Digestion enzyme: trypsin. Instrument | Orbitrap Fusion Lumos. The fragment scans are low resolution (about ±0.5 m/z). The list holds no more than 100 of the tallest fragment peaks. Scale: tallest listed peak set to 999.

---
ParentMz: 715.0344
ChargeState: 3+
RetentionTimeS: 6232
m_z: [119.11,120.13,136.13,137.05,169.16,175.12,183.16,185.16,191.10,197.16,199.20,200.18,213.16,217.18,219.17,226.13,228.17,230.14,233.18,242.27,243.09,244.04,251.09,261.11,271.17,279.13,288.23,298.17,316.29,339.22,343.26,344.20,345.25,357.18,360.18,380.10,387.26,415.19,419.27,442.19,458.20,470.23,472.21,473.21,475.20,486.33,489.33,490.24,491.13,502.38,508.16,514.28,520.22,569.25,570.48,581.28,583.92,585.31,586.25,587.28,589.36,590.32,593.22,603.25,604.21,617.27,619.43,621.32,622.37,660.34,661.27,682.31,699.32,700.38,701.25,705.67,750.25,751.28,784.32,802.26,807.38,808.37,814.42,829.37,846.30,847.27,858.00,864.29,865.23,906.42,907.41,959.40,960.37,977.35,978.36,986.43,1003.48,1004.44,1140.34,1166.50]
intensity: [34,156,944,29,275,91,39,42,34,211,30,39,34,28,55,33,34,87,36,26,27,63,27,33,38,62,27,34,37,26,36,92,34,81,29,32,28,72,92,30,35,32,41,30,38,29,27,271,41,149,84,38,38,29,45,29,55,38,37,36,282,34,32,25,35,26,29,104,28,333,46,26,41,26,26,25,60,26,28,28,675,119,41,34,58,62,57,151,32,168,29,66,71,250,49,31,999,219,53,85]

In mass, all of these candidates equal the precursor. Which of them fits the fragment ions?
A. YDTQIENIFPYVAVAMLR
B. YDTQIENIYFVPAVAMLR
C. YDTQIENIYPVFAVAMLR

Final answer: C, YDTQIENIYPVFAVAMLR. The number of matched b and y ions is 15 for A, 18 for B and 20 for C.

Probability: 99%
Peak annotations:
120.13 F immonium
136.13 Y immonium
175.12 y1
251.09 a2
279.13 b2
288.23 y2
380.10 b3
419.27 y3
490.24 y4
502.38 y9^2+
508.16 b4
589.36 y5
590.32 y5 isotope
603.25 b5-H2O
621.32 b5
622.37 b5 isotope
660.34 y6
661.27 y6 isotope
750.25 b6
751.28 b6 isotope
807.38 y7
808.37 y7 isotope
864.29 b7
865.23 b7 isotope
906.42 y8
907.41 y8 isotope
977.35 b8
978.36 b8 isotope
1003.48 y9
1004.44 y9 isotope
1140.34 b9
1166.50 y10